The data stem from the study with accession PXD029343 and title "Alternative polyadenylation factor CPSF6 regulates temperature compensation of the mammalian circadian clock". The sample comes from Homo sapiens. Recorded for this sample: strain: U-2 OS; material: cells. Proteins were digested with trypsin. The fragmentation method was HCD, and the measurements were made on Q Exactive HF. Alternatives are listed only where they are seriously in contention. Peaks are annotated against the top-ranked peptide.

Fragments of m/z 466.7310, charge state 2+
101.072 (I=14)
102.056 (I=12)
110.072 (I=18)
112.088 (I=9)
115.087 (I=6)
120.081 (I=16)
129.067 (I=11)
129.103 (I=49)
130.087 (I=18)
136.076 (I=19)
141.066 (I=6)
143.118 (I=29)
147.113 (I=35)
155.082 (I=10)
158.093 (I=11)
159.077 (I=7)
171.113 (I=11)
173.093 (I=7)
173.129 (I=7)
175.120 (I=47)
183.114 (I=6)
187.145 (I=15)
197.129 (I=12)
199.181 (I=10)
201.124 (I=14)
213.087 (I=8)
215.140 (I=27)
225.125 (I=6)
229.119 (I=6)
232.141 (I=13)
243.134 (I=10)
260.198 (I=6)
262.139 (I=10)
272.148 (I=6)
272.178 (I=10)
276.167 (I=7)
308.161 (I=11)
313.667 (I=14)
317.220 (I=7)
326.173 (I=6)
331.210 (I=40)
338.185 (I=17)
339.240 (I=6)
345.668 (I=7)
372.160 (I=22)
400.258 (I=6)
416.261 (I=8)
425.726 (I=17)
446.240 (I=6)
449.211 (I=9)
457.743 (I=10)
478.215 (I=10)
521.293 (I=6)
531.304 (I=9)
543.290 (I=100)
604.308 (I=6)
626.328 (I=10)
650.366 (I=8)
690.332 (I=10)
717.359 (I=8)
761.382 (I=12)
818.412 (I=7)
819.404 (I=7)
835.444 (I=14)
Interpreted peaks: y1 +R at 175.120; y2 +G at 232.141; y3 +V at 331.210; y4 +D at 446.240; y5 +P at 543.290; y5^2+ at 272.148; y6 +M[Oxidation] at 690.332; y6^2+ at 345.668; b2 +EL at 243.134; y1-NH3 at 158.093; y6-CH4SO at 626.328; y6-CH4SO^2+ at 313.667; b2-H2O at 225.125; b3-CH4SO at 326.173; b3-H2O at 372.160; a1 at 102.056; a2 at 215.140; R-NH3 immonium at 112.088
Interpretation: ELM[Oxidation]PDVGR
Assignment confidence: high
Modified residues: oxidation on M3; Formula: C38H65N11O14S; Error: +4.4 ppm; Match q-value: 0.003; Measured neutral mass: 931.447 Da